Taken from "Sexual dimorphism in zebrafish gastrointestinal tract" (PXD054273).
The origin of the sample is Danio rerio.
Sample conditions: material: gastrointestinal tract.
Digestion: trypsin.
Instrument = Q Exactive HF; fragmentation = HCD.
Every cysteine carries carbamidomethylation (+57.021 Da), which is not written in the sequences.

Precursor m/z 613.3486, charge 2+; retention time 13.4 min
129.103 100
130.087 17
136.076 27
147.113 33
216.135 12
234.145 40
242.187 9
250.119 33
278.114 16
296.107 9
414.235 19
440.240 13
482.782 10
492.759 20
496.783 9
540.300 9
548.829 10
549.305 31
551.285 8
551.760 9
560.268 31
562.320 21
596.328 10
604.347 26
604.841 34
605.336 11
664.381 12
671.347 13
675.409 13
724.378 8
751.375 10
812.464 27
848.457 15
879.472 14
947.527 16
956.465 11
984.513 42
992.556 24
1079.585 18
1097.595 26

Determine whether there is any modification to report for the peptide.
No, none to report.

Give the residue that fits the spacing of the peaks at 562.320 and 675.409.
Gap 113.089: leucine or isoleucine (L/I), residue mass 113.084.

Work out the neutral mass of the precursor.
Mass (neutral) 1224.683 Da, computed as (m/z − 1.00728) × 2.

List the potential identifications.
KLGDHITNLSK
Estimated probability: 99%
Other contenders: none found

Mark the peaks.
y1 147.113; y2 234.145; y5 562.320; y6 675.409; y7 812.464; y9 984.513; y9^2+ 492.759; y10 1097.595; y10^2+ 549.305; b2 242.187; b4 414.235; b6 664.381; b8 879.472; b8^2+ 440.240; b9 992.556; b9^2+ 496.783; b10 1079.585; b10^2+ 540.300; y1-H2O 129.103; y1-NH3 130.087; y2-H2O 216.135; parent-H2O^2+ 604.347; parent-NH3^2+ 604.841

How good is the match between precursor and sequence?
Theoretical m/z = 613.3486, thus error = 0.0 ppm.